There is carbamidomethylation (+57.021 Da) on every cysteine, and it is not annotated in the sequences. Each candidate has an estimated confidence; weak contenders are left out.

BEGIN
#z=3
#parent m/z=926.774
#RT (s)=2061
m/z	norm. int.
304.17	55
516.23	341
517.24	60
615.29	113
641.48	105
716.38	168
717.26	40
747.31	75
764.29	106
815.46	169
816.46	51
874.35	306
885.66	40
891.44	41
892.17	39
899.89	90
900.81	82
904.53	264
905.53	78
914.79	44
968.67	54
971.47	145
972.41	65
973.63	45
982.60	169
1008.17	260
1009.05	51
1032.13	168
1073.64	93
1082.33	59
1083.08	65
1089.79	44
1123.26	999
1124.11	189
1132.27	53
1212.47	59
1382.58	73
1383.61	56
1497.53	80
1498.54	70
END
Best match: AGAESANYPFCTIDPNVGVVTVPDER
Assignment confidence: highly likely
Modified residues: only the fixed ones | Formula: C120H184N32O42S | Calculated monoisotopic mass: 2777.2967 Da | Explained intensity: 77% | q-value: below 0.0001 | From protein: Ribosome-binding ATPase YchF (ychF, A0AAC9W4F8) | Neutral mass: 2777.300 Da
Matched peaks: 304.17 is y2 +ER, 516.23 is y4 +PD, 615.29 is y5 +V, 716.38 is y6 +T, 815.46 is y7 +V, 971.47 is y9 +GV, 641.48 is y12++ +PNV, 1008.17 is y18++, 1089.79 is y19++ +Y, 764.29 is b8, 1382.58 is b13, 1497.53 is b14 +D, 904.53 is b17++ +PNV, 982.60 is b19++ +GV, 1032.13 is b20++ +V, 1082.33 is b21++ +T, 1132.27 is b22++ +V, 747.31 is b8-NH3, 1073.64 is b21-H2O++, 1123.26 is b22-H2O++, 517.24 is y4 13C, 717.26 is y6 13C, 816.46 is y7 13C, 972.41 is y9 13C, 1383.61 is b13 13C, 1498.54 is b14 13C

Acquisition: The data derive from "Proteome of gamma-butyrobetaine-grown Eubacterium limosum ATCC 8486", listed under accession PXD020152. Organism of origin: Eubacterium limosum. Proteome of Eubacterium limosum grown on gamma-butyrobetaine to identify enzymes for its demethylation. Four biological replicate cultures were analyzed; comparison to lactate-grown cells comes from earlier datasets. Sample conditions: strain: ATCC 8486; genome: CP019962.1; material: cells; treatment: gamma-butyrobetaine as growth substrate; dose: 50 mM; medium: defined anaerobic low salt medium. The protease here was trypsin. Measurements were performed with Orbitrap Fusion as the instrument. Fragment m/z values are accurate only to about 0.5.